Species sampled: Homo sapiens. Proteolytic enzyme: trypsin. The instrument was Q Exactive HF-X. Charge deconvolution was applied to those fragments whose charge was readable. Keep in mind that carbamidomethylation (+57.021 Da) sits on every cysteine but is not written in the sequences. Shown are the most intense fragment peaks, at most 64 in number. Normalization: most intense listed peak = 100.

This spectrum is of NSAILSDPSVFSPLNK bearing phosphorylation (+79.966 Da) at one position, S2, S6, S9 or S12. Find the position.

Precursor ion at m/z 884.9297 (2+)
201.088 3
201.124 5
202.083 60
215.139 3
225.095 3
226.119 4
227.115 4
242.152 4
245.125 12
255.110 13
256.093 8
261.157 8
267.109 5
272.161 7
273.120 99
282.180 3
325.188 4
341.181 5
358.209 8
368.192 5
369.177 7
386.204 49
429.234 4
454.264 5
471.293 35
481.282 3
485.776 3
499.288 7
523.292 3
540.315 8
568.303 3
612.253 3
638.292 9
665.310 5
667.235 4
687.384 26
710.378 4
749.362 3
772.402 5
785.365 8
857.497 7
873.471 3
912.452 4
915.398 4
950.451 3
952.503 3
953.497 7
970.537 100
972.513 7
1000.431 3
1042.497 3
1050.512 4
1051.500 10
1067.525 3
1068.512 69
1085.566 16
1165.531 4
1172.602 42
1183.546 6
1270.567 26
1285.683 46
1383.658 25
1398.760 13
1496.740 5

y5+ at 638.292 and y6+ at 785.365 can be explained by S12 but not by S9. Judged by y5+ at 638.292, y6+ at 785.365 and y9+ at 1068.512, the fit is to S12 and not to S6. b2+ at 202.083, b3+ at 273.120 and y9+ at 1068.512 will fit S12 but will not fit S2. The site turns out to be S12: NSAILSDPSVFS(+79.97)PLNK.

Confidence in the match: almost certain
Annotation: int(LS) 201.124 | b2+ 202.083 | a3+ 245.125 | b3-H2O+ 255.110 | b3-NH3+ 256.093 | y2+ 261.157 | int(SAI) 272.161 | b3+ 273.120 | int(PLN) 325.188 | a4+ 358.209 | b4-H2O+ 368.192 | b4-NH3+ 369.177 | b4+ 386.204 | int(ILSD) 429.234 | y4-NH3+ 454.264 | y4+ 471.293 | b5-H2O+ 481.282 | y9-H3PO4++ 485.776 | b5+ 499.288 | y5-H3PO4+ 540.315 | y5+ 638.292 | y6-H3PO4+ 687.384 | y6+ 785.365 | y9-H3PO4+ 970.537 | y9-H2O+ 1050.512 | y9+ 1068.512 | y10-H3PO4+ 1085.566 | y10-H2O+ 1165.531 | y11-H3PO4+ 1172.602 | y10+ 1183.546 | y11+ 1270.567 | y12-H3PO4+ 1285.683 | y12+ 1383.658 | y13-H3PO4+ 1398.760 | y13+ 1496.740